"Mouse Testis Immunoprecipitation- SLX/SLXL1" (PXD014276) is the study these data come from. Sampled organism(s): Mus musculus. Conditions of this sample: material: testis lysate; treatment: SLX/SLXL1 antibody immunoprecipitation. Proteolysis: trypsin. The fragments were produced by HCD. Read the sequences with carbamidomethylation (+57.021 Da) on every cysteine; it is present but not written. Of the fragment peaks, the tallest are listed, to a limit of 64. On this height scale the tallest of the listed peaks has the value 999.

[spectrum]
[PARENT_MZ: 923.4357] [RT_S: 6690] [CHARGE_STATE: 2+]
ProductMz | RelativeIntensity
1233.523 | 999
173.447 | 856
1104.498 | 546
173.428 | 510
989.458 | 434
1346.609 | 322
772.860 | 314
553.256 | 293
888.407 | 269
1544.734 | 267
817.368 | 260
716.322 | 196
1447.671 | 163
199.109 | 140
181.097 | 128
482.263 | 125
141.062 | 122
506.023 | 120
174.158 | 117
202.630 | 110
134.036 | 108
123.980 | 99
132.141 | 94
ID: STGPGTGTGTAYDRKDYV
How sure: 0.60
Measured neutral mass: 1844.857 Da
Assigned peaks:
ion	m/z
b9+	716.322
b10+	817.368
b11+	888.407